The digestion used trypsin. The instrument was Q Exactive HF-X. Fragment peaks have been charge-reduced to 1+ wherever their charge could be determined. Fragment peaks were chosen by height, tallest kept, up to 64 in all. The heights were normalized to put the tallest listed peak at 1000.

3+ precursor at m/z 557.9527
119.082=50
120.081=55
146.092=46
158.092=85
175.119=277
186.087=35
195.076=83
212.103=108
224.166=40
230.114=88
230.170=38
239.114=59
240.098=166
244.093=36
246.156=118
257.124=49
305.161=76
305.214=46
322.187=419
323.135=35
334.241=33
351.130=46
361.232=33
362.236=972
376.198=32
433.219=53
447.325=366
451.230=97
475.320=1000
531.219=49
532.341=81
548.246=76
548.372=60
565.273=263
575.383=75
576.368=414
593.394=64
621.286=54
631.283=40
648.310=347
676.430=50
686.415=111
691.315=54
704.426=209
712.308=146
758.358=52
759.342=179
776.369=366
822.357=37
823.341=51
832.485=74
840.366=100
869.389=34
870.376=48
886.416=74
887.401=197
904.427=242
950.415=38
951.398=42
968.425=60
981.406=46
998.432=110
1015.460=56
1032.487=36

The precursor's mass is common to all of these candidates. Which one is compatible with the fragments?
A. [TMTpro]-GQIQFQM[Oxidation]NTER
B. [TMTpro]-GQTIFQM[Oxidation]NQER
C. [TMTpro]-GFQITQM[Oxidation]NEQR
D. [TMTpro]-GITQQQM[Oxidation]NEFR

D ([TMTpro]-GITQQQM[Oxidation]NEFR). Matched b and y ions: 2 for A, 4 for B, 2 for C and 12 for D.

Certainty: 0.99
Marked peaks:
mz,ion
120.081,imm F
158.092,y1-NH3+
175.119,y1+
212.103,int. TQ-H2O
230.114,int. TQ
244.093,int. NE
257.124,int. QQ
305.161,y2-NH3+
305.214,cleaved tag
322.187,y2+
334.241,a1+
362.236,b1+
433.219,y3-H2O+
447.325,a2+
451.230,y3+
475.320,b2+
548.246,y4-NH3+
548.372,a3+
565.273,y4+
576.368,b3+
648.310,y5-CH4SO+
676.430,a4+
686.415,b4-H2O+
704.426,b4+
712.308,y5+
776.369,y6-CH4SO+
822.357,y6-H2O+
823.341,y6-NH3+
832.485,b5+
840.366,y6+
904.427,y7-CH4SO+
950.415,y7-H2O+
951.398,y7-NH3+
968.425,y7+
1032.487,y8-CH4SO+